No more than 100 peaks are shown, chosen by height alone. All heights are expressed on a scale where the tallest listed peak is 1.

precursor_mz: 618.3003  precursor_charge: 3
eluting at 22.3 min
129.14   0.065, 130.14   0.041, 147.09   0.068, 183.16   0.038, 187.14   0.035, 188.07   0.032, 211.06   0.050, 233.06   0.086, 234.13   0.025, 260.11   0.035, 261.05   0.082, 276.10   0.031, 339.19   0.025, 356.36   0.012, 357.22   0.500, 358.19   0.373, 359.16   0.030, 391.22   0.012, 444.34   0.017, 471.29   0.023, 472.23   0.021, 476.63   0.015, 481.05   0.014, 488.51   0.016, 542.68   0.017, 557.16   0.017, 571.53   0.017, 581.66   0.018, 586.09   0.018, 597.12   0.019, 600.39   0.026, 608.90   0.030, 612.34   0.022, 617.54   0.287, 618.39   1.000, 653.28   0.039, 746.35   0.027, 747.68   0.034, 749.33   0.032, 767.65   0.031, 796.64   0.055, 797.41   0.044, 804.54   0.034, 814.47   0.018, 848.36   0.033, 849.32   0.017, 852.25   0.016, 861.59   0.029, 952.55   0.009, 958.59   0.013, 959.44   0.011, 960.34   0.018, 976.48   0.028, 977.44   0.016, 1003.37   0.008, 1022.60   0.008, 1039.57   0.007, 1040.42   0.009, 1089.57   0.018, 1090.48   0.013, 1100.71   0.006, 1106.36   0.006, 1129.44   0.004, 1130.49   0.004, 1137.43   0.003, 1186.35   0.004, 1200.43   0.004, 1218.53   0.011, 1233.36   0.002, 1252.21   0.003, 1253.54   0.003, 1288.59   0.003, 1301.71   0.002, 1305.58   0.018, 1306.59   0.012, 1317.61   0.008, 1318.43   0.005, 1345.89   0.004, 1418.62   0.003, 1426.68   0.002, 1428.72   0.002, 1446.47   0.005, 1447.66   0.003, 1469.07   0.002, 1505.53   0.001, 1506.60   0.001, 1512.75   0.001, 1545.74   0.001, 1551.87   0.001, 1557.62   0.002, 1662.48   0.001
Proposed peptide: METSVSEIQVETKDEK
Confidence: 0.99
Mods: none
Elemental formula: C76H129N19O32S
Monoisotopic mass: 1851.8772 Da
Precursor mass error: +1.0 ppm
Share of listed intensity explained: 18%
Bond coverage: 12 of 15
Source protein: A-kinase anchor protein 5 (Akap5, D3YVF0)
Position in protein: 1-16
Organism: Mus musculus
Peak assignments: a2 233.06 | b2 261.05 | y1 147.09 | y1-H2O 129.14 | y14++ 796.64 | y11++ 653.28 | y4++ 260.11 | y7 848.36 | y6 749.33 | y2 276.10 | y15++ 861.59 | y8 976.48 | y9 1089.57 | y11 1305.58 | y7 M+1 849.32 | y8 M+1 977.44 | y9 M+1 1090.48 | y3 391.22 | y11 M+1 1306.59 | y10 1218.53

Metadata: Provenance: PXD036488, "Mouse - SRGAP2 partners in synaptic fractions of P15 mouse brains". Origin (species): Mus musculus. Conditions of this sample: strain: Swiss; material: brain synaptic membrane fraction; time: postnatal day 15; extract: co-immunoprecipitation, on-bead tryptic digest. Peptides were generated by digestion with trypsin. Fragmentation: HCD; instrument: Orbitrap Fusion. The fragment scans are low resolution (about ±0.5 m/z).